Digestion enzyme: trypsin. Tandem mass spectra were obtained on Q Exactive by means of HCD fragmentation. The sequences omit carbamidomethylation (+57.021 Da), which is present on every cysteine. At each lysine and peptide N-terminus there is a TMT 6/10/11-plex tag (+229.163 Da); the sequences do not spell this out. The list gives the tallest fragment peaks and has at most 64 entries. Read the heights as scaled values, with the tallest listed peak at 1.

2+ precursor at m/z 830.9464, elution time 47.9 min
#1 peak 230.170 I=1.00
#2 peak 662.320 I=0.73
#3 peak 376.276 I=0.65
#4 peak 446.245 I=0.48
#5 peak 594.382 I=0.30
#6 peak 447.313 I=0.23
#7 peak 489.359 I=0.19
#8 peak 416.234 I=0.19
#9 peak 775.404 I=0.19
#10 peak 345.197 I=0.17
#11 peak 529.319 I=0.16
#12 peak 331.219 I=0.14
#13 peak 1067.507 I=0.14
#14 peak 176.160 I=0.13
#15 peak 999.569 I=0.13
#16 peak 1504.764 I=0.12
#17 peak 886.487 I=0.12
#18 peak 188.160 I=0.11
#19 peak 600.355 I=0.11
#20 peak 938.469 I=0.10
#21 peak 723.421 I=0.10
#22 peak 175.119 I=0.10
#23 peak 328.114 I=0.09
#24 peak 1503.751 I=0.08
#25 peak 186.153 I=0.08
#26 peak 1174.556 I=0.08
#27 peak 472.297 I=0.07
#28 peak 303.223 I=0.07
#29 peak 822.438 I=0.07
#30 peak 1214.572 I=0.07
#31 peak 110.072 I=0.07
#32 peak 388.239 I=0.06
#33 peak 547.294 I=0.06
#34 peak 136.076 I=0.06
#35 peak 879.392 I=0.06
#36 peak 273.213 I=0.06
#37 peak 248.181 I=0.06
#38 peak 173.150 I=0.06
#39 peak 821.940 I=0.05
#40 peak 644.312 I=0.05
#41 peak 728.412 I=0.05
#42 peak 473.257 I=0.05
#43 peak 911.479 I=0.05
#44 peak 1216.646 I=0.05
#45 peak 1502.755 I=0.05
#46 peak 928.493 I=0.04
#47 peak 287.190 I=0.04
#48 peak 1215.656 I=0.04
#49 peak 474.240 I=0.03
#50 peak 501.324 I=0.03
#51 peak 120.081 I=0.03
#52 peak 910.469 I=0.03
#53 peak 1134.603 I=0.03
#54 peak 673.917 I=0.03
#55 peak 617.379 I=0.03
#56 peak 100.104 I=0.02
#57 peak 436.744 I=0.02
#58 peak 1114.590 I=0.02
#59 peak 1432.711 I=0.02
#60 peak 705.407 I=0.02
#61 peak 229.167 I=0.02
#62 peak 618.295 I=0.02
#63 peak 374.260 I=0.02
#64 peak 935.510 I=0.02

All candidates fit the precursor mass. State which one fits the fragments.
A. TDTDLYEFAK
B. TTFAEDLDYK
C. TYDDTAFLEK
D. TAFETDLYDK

A, peptide TDTDLYEFAK.

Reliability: 0.99
Matched peaks:
* 120.08 = imm(F)
* 136.08 = imm(Y)
* 230.17 = cleaved tag
* 303.22 = a1
* 331.22 = b1
* 376.28 = y1
* 446.25 = b2
* 447.31 = y2
* 547.29 = b3
* 594.38 = y3
* 644.31 = b4-H2O
* 662.32 = b4
* 705.41 = y4-H2O
* 723.42 = y4
* 775.40 = b5
* 821.94 = parent-H2O^2+
* 822.44 = parent-NH3^2+
* 886.49 = y5
* 910.47 = a6
* 938.47 = b6
* 999.57 = y6
* 1067.51 = b7
* 1114.59 = y7
* 1214.57 = b8
* 1215.66 = y8